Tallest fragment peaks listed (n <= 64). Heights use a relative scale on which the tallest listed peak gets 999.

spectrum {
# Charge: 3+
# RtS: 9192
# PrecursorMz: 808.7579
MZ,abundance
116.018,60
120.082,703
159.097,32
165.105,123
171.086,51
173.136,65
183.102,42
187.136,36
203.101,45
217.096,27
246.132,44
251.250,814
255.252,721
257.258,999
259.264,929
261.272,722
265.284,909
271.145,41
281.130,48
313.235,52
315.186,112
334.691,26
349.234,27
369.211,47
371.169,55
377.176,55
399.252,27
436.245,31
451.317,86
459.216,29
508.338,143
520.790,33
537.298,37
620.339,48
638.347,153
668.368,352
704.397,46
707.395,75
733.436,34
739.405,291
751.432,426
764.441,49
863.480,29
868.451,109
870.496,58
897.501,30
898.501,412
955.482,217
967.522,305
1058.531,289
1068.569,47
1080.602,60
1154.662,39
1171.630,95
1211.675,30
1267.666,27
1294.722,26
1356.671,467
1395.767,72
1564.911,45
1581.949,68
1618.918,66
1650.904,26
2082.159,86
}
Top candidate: (tmtpro)-MTTLFC(cam)INALSEAC(cam)GK(tmtpro)
Estimated confidence: 0.99
Chemical formula: C92[13C]14H176N22[15N]4O31S3
Error: +0.4 ppm
Bonds covered: 13 of 15
Taxon: Cricetulus griseus
Observed mass: 2423.252 Da
Stretches of unproven order: M1-T2, N8-A9
Ions assigned: 120.082 immonium F, 334.691 y3++, 451.317 y1+, 508.338 y2+, 537.298 b2+, 620.339 b3-H2O+, 638.347 b3+, 668.368 y3+, 733.436 b4-H2O+, 739.405 y4+, 751.432 b4+, 868.451 y5+, 898.501 b5+, 955.482 y6+, 1058.531 b6+, 1068.569 y7+, 1171.630 b7+, 1267.666 b8-H2O+, 1356.671 b9+

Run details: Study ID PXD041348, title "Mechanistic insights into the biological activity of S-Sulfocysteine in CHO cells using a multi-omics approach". The sample was prepared from Cricetulus griseus. The sample: run type: fraction series; strain: CHO-K1 GS; material: cells; extract: tryptic peptides, high pH reversed-phase fraction; fraction: fraction 4. Proteins were subjected to digestion with trypsin. Mass spectrometer: timsTOF Pro.